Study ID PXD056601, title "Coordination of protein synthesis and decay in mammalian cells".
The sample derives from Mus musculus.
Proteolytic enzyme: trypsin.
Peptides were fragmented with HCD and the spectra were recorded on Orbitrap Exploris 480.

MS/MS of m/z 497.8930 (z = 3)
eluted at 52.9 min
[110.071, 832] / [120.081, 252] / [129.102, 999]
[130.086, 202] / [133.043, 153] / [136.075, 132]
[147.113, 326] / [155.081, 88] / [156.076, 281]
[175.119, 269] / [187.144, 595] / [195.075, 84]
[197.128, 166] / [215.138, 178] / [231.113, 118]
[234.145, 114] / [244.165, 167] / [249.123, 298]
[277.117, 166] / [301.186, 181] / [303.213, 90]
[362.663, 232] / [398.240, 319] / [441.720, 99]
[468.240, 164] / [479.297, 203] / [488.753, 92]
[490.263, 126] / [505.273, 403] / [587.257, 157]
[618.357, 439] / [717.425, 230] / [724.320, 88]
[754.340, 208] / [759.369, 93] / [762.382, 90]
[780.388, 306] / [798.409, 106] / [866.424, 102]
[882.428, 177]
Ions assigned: 147.113 is y1; 234.145 is y2; 798.409 is y7; 468.240 is y8++; 129.102 is y1-H2O; 130.086 is y1-NH3; 780.388 is y7-H2O; 110.071 is H immonium; 133.043 is C(cam) immonium
Top candidate: [Gln->pyro-Glu]-QDAC[Carbamidomethyl]VHDLQAHSK (prob. 90%)
Chemical formula: C61H94N20O22S
Calculated mass: 1490.6572 Da
Precursor error: -0.0 ppm
Cleavages seen: 4 of 12
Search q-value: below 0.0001
Observed mass: 1490.657 Da
Stretches of unproven order: Q1-V5, D7-H11